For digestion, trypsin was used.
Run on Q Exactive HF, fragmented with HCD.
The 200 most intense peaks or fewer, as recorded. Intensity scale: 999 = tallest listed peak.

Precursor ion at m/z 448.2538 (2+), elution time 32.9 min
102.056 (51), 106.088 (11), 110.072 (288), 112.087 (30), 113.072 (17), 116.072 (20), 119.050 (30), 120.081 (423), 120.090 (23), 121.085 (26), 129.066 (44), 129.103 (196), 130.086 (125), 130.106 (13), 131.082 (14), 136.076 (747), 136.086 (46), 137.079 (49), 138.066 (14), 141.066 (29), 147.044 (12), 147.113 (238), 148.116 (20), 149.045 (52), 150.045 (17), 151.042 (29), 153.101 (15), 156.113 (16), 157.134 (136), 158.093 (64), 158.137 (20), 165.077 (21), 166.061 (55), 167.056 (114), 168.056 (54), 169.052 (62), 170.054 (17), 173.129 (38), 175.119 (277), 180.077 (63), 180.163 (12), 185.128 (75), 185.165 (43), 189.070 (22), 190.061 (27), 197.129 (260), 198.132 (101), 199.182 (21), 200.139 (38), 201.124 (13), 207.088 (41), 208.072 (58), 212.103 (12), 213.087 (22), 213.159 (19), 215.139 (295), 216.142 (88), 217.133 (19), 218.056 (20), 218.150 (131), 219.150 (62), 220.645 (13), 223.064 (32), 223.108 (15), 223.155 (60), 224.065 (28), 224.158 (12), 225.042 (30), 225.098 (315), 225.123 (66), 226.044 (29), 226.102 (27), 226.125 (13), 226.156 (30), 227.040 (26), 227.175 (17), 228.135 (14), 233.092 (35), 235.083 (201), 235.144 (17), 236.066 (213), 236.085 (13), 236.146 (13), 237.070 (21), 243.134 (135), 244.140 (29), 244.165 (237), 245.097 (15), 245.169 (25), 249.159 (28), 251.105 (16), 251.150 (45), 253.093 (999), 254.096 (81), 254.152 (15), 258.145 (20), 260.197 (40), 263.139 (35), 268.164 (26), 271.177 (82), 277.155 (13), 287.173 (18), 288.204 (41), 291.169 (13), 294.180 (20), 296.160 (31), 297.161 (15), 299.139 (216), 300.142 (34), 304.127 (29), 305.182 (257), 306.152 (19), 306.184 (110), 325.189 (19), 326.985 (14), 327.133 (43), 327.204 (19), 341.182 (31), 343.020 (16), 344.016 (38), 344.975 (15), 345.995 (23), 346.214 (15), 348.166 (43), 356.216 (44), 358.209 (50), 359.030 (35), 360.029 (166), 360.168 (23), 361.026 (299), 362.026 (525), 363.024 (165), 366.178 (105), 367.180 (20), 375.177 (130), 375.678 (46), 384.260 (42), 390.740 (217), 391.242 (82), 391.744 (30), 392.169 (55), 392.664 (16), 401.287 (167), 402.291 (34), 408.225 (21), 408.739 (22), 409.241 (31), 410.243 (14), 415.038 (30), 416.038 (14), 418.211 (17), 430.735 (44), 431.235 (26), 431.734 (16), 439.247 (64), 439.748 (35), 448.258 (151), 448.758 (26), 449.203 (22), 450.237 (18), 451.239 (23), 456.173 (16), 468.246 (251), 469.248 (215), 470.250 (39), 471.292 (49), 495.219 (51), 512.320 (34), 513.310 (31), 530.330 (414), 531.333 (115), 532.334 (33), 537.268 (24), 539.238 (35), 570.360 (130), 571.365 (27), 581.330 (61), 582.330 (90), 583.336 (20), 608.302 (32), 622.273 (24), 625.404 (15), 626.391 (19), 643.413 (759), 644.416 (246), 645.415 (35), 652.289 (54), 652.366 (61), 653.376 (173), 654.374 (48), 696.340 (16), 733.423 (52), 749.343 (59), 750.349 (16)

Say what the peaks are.
y1	175.119
y2	288.204
y3	401.287
y4	530.330
y5	643.413
y6^2+	390.740
b2	253.093
b3	366.178
b4	495.219
b5	608.302
y1-NH3	158.093
y2-NH3	271.177
y3-NH3	384.260
y4-H2O	512.320
y5-H2O	625.404
y5-NH3	626.391
b2-H2O	235.083
b3-H2O	348.166
a2	225.098
p-H2O^2+	439.247
int LEL	356.216
Imm-E	102.056
Imm-H	110.072
Imm-R-NH3	112.087
a2 isotope	226.102
b2-H2O isotope	236.085
b2 isotope	254.096
b3 isotope	367.180
y6^2+ isotope	391.242
y6^2+ 2nd isotope	391.744
y3 isotope	402.291
p-H2O^2+ isotope	439.748
y4 isotope	531.333
y4 2nd isotope	532.334
y5 isotope	644.416
y5 2nd isotope	645.415

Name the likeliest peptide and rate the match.
#1 DHLELLR (secure)

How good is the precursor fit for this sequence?
Theory gives m/z 448.2534; the error is then +0.8 ppm.

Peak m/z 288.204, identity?
The m/z 288.204 peak is y2, meaning the last 2 residues (LR), charge 1+.